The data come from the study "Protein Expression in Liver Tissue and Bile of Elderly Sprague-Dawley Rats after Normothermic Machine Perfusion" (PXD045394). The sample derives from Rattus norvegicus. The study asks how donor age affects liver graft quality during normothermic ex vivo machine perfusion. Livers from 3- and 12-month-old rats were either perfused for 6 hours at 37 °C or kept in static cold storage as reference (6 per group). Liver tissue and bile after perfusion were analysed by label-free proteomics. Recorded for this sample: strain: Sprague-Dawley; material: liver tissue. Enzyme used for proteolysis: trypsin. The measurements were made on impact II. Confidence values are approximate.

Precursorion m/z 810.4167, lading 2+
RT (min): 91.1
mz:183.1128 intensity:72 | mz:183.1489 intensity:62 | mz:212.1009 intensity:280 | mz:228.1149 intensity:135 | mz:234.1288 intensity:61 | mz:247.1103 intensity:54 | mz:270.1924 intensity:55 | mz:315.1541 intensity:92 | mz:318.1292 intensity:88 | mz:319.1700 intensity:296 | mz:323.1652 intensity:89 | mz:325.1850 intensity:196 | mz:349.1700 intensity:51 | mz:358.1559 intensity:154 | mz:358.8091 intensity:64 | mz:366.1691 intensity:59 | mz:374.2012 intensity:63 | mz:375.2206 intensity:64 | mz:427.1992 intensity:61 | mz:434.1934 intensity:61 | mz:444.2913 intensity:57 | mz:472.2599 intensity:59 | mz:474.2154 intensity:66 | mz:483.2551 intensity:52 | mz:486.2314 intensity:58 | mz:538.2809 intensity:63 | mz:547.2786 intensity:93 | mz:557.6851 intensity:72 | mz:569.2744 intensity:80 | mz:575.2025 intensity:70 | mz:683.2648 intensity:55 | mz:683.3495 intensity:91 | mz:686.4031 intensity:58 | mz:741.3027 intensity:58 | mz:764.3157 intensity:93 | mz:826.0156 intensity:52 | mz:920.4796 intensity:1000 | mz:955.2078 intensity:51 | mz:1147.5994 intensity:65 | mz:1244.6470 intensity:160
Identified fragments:
319.1700  y3 +GSR
434.1934  y4 +D
547.2786  y5 +I
920.4796  y8 +PYL
1147.5994  y10 +NL
1244.6470  y11 +P
569.2744  b5-H2O
212.1009  PN internal
325.1850  PNL internal
374.2012  LPY internal
Candidate: LDFPNLPYLIDGSR
Match confidence: fairly high, 90%
Other candidates: none
PTMs: none | Elemental formula: C75H114N18O22 | Calculated monoisotopic mass: 1618.8355 Da | Precursor mass error: -10.3 ppm | Backbone bonds with an ion: 6 of 13 | Precursor neutral mass: 1618.819 Da | Termini: one end was not made by the enzyme